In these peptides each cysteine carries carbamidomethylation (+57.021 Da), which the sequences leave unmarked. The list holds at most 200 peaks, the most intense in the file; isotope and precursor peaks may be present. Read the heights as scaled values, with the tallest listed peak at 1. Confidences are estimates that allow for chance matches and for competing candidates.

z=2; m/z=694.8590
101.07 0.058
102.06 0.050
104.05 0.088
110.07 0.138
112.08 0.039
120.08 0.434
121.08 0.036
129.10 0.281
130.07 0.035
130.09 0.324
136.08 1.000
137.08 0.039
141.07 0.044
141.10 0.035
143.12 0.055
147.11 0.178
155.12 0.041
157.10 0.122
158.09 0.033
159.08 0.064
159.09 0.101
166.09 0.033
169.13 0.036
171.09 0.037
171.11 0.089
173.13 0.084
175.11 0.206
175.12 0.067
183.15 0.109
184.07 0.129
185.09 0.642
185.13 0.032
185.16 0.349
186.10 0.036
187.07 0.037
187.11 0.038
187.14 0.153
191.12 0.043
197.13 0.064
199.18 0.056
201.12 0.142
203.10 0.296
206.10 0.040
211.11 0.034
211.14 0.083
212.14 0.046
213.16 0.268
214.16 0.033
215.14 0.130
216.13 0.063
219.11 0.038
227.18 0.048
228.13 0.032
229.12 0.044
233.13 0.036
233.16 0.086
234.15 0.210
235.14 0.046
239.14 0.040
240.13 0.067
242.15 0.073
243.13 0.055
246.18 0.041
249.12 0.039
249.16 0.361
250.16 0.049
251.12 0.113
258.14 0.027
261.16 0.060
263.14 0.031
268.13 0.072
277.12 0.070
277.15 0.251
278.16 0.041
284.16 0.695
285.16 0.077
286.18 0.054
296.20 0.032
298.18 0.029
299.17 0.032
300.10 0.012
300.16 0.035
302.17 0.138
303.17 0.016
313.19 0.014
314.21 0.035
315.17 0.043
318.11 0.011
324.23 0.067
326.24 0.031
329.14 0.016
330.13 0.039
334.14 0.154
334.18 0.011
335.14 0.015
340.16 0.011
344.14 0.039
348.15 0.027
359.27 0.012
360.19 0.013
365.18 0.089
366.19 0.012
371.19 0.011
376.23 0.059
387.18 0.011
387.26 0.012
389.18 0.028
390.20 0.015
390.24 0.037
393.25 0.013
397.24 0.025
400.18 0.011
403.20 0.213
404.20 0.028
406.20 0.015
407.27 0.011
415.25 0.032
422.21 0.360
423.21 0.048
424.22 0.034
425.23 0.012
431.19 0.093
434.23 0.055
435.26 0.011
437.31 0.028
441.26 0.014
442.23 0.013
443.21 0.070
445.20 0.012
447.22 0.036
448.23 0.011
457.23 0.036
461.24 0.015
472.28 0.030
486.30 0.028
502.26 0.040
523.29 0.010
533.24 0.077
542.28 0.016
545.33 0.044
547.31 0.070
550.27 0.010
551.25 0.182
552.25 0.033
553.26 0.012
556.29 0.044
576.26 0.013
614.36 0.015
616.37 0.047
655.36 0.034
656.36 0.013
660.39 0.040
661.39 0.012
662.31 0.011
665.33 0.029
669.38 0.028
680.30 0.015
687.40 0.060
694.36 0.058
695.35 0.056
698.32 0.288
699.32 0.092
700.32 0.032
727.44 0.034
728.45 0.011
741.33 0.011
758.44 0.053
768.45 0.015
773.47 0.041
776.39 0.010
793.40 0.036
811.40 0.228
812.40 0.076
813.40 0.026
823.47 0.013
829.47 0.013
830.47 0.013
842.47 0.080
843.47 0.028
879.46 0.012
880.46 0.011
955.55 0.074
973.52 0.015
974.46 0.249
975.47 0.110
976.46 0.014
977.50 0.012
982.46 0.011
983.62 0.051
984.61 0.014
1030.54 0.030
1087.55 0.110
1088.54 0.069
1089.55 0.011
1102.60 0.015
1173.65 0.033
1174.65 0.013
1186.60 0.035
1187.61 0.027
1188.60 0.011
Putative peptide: TTVLYLFEGMSK
Estimated confidence: 99%
Chemical formula: C64H101N13O19S; Calculated mass: 1387.7057 Da; Cleavages seen: 10 of 11; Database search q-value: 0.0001; Protein: Pumilio domain-containing protein (NCU09380, Q7SCW4); Taxon: Neurospora crassa; Precursor neutral mass: 1387.703 Da; Stretches of unproven order: none
Identified fragments: 102.06 immonium E, 104.05 immonium M, 120.08 immonium F, 121.08 immonium F M+1, 129.10 y1-H2O, 130.09 y1-NH3, 136.08 immonium Y, 137.08 immonium Y M+1, 147.11 y1, 159.08 internal EG-CO, 173.13 internal TV-CO, 175.11 a2, 185.09 b2-H2O, 185.16 internal VL-CO, 186.10 b2-H2O M+1, 187.07 internal EG, 201.12 internal TV, 203.10 b2, 213.16 internal VL, 214.16 internal VL M+1, 216.13 y2-H2O, 233.16 internal LF-CO, 234.15 y2, 249.12 internal FE-CO, 249.16 internal LY-CO, 250.16 internal LY-CO M+1, 261.16 internal LF, 277.12 internal FE, 277.15 internal LY, 278.16 internal LY M+1, 284.16 b3-H2O, 285.16 b3-H2O M+1, 296.20 internal TVL-H2O, 300.10 internal EGM-H2O, 302.17 b3, 303.17 b3 M+1, 314.21 internal TVL, 318.11 internal EGM, 334.14 internal FEG, 335.14 internal FEG M+1, 348.15 y3-NH3, 365.18 y3, 366.19 y3 M+1, 376.23 internal VLY, 387.26 a4, 390.24 internal LYL, 397.24 b4-H2O, 404.20 y4-H2O, 406.20 y7^2, 415.25 b4, 422.21 y4, 423.21 y4 M+1, 424.22 internal YLF, 425.23 internal YLF M+1, 447.22 internal LFEG, 448.23 internal LFEG M+1, 533.24 y5-H2O, 551.25 y5, 552.25 y5 M+1, 553.26 internal YLFE, 680.30 y6-H2O, 698.32 y6, 699.32 y6 M+1, 700.32 y6 M+2, 793.40 y7-H2O, 811.40 y7, 812.40 y7 M+1, 813.40 y7 M+2, 974.46 y8, 975.47 y8 M+1, 976.46 y8 M+2, 1087.55 y9, 1088.54 y9 M+1, 1089.55 y9 M+2

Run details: The biological material was derived from Neurospora crassa. Cleavage enzyme: trypsin. The data come from Q Exactive.